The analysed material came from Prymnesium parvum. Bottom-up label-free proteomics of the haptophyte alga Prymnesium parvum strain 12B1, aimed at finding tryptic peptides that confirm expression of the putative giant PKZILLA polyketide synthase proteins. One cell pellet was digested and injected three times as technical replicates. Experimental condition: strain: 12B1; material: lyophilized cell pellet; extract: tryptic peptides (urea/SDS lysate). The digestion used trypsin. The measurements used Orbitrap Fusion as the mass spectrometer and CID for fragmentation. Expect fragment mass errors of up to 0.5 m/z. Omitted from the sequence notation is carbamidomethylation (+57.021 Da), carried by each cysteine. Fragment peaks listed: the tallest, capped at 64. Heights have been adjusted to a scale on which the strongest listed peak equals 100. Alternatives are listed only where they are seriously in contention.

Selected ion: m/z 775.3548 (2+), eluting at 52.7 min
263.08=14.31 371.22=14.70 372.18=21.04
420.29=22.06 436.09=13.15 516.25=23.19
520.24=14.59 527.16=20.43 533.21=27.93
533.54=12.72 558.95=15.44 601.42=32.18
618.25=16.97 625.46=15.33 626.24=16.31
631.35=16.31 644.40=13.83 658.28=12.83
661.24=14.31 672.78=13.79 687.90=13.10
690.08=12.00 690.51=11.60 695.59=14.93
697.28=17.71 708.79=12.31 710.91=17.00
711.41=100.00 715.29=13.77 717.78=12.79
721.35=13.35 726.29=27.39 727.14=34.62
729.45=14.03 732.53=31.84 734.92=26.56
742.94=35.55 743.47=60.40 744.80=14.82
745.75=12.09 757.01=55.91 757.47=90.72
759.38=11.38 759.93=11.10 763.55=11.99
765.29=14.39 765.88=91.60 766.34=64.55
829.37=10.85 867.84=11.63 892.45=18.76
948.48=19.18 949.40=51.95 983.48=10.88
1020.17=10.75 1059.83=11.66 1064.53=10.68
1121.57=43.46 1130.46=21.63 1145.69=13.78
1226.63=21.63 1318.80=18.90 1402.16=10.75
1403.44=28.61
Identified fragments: 420.29 = y3+ +LCK, 533.21 = y4+ +L, 661.24 = y5+ +Q, 732.53 = y6+ +A, 892.45 = y7+ +C, 949.40 = y8+ +G, 1064.53 = y9+ +D, 1121.57 = y10+ +G, 625.46 = y11++ +Q, 697.28 = y13++ +GS, 601.42 = b7+, 658.28 = b8+ +G, 1130.46 = b12+, 1403.44 = b14+ +LC, 516.25 = y4-NH3+, 644.40 = y5-NH3+, 1226.63 = b13-NH3+, 765.88 = prec-H2O++
Best match: GVGSQGDGCAQLLCK
Confidence: 99%
Calculated monoisotopic mass: 1548.7025 Da
Error: -4.8 ppm
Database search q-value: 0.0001
Precursor neutral mass: 1548.695 Da